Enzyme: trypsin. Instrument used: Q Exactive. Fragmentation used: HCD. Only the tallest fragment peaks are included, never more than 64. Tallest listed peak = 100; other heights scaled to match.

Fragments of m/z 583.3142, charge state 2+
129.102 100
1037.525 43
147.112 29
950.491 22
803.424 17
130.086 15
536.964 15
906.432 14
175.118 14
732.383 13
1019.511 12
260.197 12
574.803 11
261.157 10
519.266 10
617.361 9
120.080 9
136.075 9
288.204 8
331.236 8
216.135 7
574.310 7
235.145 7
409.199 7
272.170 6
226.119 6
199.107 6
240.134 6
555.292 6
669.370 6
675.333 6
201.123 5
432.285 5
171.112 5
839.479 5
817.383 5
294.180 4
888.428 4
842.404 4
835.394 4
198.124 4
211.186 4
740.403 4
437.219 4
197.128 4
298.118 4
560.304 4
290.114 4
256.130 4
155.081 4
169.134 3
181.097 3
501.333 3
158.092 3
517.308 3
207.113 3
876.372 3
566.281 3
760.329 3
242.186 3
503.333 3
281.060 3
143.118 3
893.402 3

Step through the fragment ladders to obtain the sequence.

The precursor, m/z 583.3142 with charge state 2+, has neutral mass 1164.614 Da.

y-ion ladder, read starting at the C-terminus, from H2O plus a proton (19.018):
y1 147.112: +128.094 = K
y2 260.197: +113.085 = L/I
y3 331.236: +71.039 = A
y4 432.285: +101.049 = T
y6 617.361: +185.076 = perhaps A + N, or G + Q (order unknown)
y7 732.383: +115.022 = D
y8 803.424: +71.041 = A
y9 950.491: +147.067 = F
y10 1037.525: +87.034 = S
Interval from the last y ion to the full peptide (MH+): 128.10 = K

b ladder from the N-terminus, baseline proton = 1.007:
b2 216.135: +215.128 = perhaps K + S (order unknown)
b 835.394: +619.259 = a stretch of undetermined residues
b 906.432: +71.038 = A
b 1019.511: +113.079 = L/I
MH+ less water exceeds the last b ion by 128.10, corresponding to K

Result: KSFAD[185.076 Da]TALK, incomplete where a mass is shown. Leu and Ile weigh the same, so both are written L.

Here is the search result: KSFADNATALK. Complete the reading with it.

The gap of 185.076 is NA, calculated 185.080.
Calculated mass 1164.614 Da; observed 1164.614 Da.

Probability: 0.99
Interpreted peaks: 120.080 [Imm-F], 129.102 [y1-18], 130.086 [y1-17], 147.112 [y1], 198.124 [b2-18], 199.107 [b2-17], 216.135 [b2], 242.186 [y2-18], 260.197 [y2], 331.236 [y3], 409.199 [b8-18^2+], 432.285 [y4], 519.266 [y10^2+], 574.310 [precursor-18^2+], 574.803 [precursor-17^2+], 617.361 [y6], 732.383 [y7], 803.424 [y8], 817.383 [b8-18], 835.394 [b8], 888.428 [b9-18], 906.432 [b9], 950.491 [y9], 1019.511 [b10], 1037.525 [y10]